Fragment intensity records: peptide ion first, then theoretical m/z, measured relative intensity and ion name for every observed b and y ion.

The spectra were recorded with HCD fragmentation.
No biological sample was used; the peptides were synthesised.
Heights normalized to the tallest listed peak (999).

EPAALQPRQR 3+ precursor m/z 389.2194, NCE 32
175.119 81 y1
227.103 1 b2
230.143 1 y3^2
278.669 111 y4^2
303.178 25 y2
342.699 113 y5^2
399.241 441 y6^2
434.759 499 y7^2
459.279 4 y3
470.278 999 y8^2
518.804 23 y9^2
556.331 75 y4
684.390 11 y5
797.474 4 y6

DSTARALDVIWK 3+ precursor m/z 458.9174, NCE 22
147.113 22 y1
203.066 155 b2
223.642 3 y3^2
266.130 4 b5^2
273.176 19 y4^2
301.648 14 b6^2
304.114 2 b3
330.689 10 y5^2
333.192 71 y2
358.190 11 b7^2
387.231 4 y6^2
415.704 12 b8^2
446.276 98 y3
465.238 8 b9^2
500.801 39 y8^2
531.252 3 b5
536.319 313 y9^2
545.345 76 y4
586.843 999 y10^2
602.289 43 b6
630.359 106 y11^2
660.372 159 y5
715.373 14 b7
773.456 16 y6
830.400 29 b8
844.493 10 y7
929.469 14 b9

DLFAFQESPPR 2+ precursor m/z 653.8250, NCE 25
175.119 54 y1
229.118 665 b2
272.172 94 y2
357.182 37 y6^2
369.224 999 y3
376.187 799 b3
430.717 201 y7^2
447.224 545 b4
456.257 530 y4
466.235 37 y8^2
539.769 498 y9^2
585.299 510 y5
594.292 170 b5
596.311 9 y10^2
713.358 736 y6
722.351 61 b6
851.393 81 b7
860.426 941 y7
931.463 823 y8
938.425 89 b8
1035.478 9 b9
1078.532 300 y9
1132.531 3 b10